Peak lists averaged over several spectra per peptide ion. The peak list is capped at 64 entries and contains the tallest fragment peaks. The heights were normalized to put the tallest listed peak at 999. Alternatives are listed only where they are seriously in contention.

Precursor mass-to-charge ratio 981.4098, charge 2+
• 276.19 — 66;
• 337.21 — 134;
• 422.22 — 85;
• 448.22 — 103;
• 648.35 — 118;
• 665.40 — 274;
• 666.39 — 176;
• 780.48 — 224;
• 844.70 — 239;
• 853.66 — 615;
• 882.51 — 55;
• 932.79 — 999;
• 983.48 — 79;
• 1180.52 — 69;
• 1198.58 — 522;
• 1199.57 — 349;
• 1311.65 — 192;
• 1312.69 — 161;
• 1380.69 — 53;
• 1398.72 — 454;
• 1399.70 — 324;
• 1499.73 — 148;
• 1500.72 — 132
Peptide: SAS[+79.9663]HTSLSESDDFELTR, probability 60%; S[+79.9663]ASHTSLSESDDFELTR, probability 35%
The peaks do not settle the modification site.
Identified fragments, taking the likeliest candidate:
- 276.19: y2
- 665.40: y5
- 780.48: y6
- 1198.58: y10
- 1311.65: y11
- 1398.72: y12
- 1499.73: y13
- 648.35: y5-NH3
- 1180.52: y10-H2O
- 1380.69: y12-H2O
- 853.66: y15-H3PO4++
- 882.51: b9-H3PO4
- 932.79: precursor-H3PO4++
- 1312.69: y11 isotope
- 1399.70: y12 isotope
- 1500.72: y13 isotope

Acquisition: Derived from Zea mays. Acquired with HCD fragmentation. MS2 resolution: low (0.5 m/z tolerance).